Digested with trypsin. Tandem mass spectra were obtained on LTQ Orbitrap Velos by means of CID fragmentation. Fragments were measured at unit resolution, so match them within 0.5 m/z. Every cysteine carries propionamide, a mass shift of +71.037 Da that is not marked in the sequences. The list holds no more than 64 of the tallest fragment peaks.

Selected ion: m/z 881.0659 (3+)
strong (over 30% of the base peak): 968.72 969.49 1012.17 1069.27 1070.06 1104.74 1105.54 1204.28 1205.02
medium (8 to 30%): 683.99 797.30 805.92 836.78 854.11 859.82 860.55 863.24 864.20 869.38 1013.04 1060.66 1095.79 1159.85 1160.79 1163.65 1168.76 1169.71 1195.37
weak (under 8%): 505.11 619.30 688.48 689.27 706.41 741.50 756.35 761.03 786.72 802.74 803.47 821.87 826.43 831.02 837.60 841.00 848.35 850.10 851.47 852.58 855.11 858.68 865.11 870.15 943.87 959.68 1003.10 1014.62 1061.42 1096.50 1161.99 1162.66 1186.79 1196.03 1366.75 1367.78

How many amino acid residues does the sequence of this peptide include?
23 amino acid residues.

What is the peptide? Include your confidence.
1) SM(ox)AQANSPLDEDGTFQEKDVICR (confidence 99%)

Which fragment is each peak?
mz,ion
1204.28,y21++
1104.74,y19++
968.72,y16++
1069.27,y18++
1012.17,y17++
863.24,y14++
1168.76,y20++
805.92,y13++
683.99,y11++
1095.79,y19-H2O++
505.11,b5+
706.41,b7+
803.47,b8+
741.50,y12++
1366.75,y11+
689.27,b7-NH3+
619.30,b6+
1367.78,y11+ 13C

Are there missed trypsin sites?
The missed-cleavage count is 1, with no cut after K18.

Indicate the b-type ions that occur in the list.
b5, b6, b7 and b8.

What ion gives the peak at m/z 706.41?
Identity of m/z 706.41: b7+ - the first 7 residues (SMAQANS), charge 1+.